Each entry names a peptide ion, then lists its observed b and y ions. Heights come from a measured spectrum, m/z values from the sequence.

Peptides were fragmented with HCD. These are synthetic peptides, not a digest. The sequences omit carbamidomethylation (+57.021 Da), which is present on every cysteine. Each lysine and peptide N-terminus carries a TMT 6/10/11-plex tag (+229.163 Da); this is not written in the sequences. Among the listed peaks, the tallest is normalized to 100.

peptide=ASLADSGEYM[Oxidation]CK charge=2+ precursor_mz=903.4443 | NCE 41
301.207 63 b1
376.276 53 y1
388.239 92 b2
501.323 53 b3
536.306 41 y2
572.361 35 b4
683.342 1 y3
687.387 100 b5
774.419 17 b6
831.441 22 b7
846.405 1 y4
960.484 47 b8
1123.547 17 b9

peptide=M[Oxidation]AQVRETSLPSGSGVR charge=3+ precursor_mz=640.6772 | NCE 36
175.119 56 y1
274.187 1 y2
330.177 25 y7(2+)
331.209 2 y3
377.206 4 b1
386.719 2 y8(2+)
416.239 6 b5(2+)
418.241 2 y4
448.243 2 b2
475.262 8 y5
480.760 3 y10(2+)
531.284 2 b7(2+)
545.280 1 y11(2+)
562.294 14 y6
574.800 6 b8(2+)
576.301 10 b3
623.331 5 y12(2+)
631.342 19 b9(2+)
659.347 100 y7
672.865 4 y13(2+)
675.370 6 b4
723.385 4 b11(2+)
736.894 10 y14(2+)
751.895 5 b12(2+)
772.431 83 y8
795.411 5 b13(2+)
823.922 18 b14(2+)
859.463 22 y9
873.456 6 b15(2+)
960.513 20 y10
1089.553 19 y11
1261.677 1 b9

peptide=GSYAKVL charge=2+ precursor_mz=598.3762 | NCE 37
231.170 18 y2
287.192 10 b1
374.224 21 b2
483.295 100 b5(2+)
532.829 51 b6(2+)
537.287 29 b3
588.428 27 y3
608.324 31 b4
659.465 18 y4
822.529 14 y5
909.561 26 y6

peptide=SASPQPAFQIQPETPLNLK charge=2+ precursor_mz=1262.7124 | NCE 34
317.202 10 b1
376.276 35 y1
388.239 12 b2
475.271 50 b3
489.360 19 y2
603.403 21 y3
700.383 66 b5
813.540 66 y5
868.473 17 b7
913.025 4 y14(2+)
914.587 22 y6
1015.541 25 b8
1025.580 8 y16(2+)
1043.630 5 y7
1140.683 100 y8
1143.600 28 b9
1256.684 30 b10
1268.741 23 y9
1381.825 14 y10
1384.742 44 b11
1509.884 10 y11
1610.838 5 b13
1711.885 5 b14
1825.042 9 y14

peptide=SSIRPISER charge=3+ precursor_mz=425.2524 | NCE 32
175.119 50 y1
301.169 11 y5(2+)
304.162 3 y2
317.202 5 b1
337.213 44 b4(2+)
385.740 2 b5(2+)
391.194 23 y3
404.234 43 b2
435.761 4 y7(2+)
442.282 8 b6(2+)
479.277 8 y8(2+)
485.798 16 b7(2+)
504.278 11 y4
517.318 30 b3
550.319 42 b8(2+)
601.330 100 y5

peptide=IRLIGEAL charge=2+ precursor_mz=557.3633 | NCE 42
132.102 75 y1
203.139 48 y2
343.254 26 b1
363.265 10 b4(2+)
391.776 17 b5(2+)
456.297 100 b6(2+)
491.816 21 b7(2+)
499.355 13 b2
612.439 7 b3
771.472 10 y7
782.545 12 b5
911.588 31 b6

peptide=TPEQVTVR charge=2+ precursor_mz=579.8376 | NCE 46
175.119 100 y1
274.187 15 y2
331.218 61 b1
375.235 10 y3
474.303 6 y4
557.313 47 b3
602.362 24 y5
685.372 52 b4
731.405 10 y6
784.440 15 b5
828.457 45 y7
885.488 7 b6

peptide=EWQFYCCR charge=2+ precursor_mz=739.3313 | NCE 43
175.119 100 y1
335.150 12 y2
359.213 62 b1
495.180 10 y3
545.292 29 b2
658.244 13 y4
673.351 65 b3
805.312 16 y5
820.419 24 b4
933.371 7 y6
983.482 5 b5
1119.450 13 y7

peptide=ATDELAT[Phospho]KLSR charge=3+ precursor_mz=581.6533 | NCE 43
175.119 100 y1
262.151 8 y2
301.207 12 b1
366.750 9 y4(2+)
375.235 5 y3
402.255 6 b2
517.282 45 b3
646.325 34 b4
759.409 9 b5
830.446 3 b6

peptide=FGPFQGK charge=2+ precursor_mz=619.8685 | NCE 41
376.276 34 y1
377.239 93 b1
403.242 3 y5(2+)
433.297 100 y2
434.260 71 b2
531.313 5 b3
561.356 50 y3
678.381 24 b4
708.424 22 y4
805.477 52 y5
806.440 30 b5
862.498 94 y6
863.461 10 b6

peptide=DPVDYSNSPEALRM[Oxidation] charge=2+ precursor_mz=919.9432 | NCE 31
345.197 100 b1
506.276 5 y4
541.318 7 b3
656.345 52 b4
732.371 2 y6
819.409 7 b5
837.420 14 b13(2+)
906.441 2 b6
1020.484 5 b7
1107.516 5 b8
1183.541 7 y10
1333.611 2 b10
1494.689 2 y13

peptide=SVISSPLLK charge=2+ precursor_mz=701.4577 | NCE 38
317.202 72 b1
350.252 2 y4(2+)
376.276 100 y1
416.271 94 b2
489.360 40 y2
529.355 67 b3
602.444 8 y3
616.387 49 b4
699.497 91 y4
703.419 53 b5
786.529 29 y5
800.472 1 b6
873.561 55 y6
913.556 23 b7
986.645 28 y7
1026.640 16 b8
1085.713 11 y8